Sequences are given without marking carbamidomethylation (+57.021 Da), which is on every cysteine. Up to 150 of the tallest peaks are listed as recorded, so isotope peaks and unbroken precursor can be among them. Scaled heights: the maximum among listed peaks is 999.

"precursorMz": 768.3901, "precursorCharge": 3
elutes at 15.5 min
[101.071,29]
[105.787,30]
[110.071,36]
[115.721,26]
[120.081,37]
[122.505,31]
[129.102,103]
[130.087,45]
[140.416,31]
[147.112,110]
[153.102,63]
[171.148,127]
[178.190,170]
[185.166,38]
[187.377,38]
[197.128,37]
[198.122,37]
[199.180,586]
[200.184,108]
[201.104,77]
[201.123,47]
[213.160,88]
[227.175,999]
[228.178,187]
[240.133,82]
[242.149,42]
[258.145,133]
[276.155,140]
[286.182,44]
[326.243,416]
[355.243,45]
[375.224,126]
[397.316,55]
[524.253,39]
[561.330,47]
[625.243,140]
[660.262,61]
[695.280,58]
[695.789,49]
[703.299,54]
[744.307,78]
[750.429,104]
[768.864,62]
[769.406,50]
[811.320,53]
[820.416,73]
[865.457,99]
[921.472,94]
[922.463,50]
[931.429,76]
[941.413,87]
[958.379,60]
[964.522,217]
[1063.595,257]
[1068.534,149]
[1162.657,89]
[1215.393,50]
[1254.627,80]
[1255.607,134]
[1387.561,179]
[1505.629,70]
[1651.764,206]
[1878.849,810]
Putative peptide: LLVVPMDGSHWFTMQSVVEK (confidence 0.99)
Mods: none
Formula: C105H163N25O29S2
Calculated monoisotopic mass: 2302.1490 Da
Error: -0.2 ppm
Backbone bonds with an ion: 11 of 19
Order taken from the database: P5-H10, M14-Q15, S16-V17
Annotated peaks: 101.071 is imm(Q); 110.071 is imm(H); 120.081 is imm(F); 129.102 is y1-H2O; 130.087 is y1-NH3; 147.112 is y1; 185.166 is internal-LV-CO; 197.128 is internal-VP; 199.180 is a2; 200.184 is a2 isotope; 213.160 is internal-LV; 227.175 is b2; 228.178 is b2 isotope; 258.145 is y2-H2O; 276.155 is y2; 326.243 is b3; 375.224 is y3; 561.330 is y5; 625.243 is internal-PMDGSH; 750.429 is b7-H2O; 820.416 is y7; 921.472 is y8; 931.429 is y16-NH3^2+; 1068.534 is y9; 1254.627 is y10; 1878.849 is y16

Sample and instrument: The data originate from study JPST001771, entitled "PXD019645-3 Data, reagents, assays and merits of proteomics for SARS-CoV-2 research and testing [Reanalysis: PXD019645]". The sample: material: cells. The sample was digested using trypsin. The data come from Orbitrap Fusion Lumos.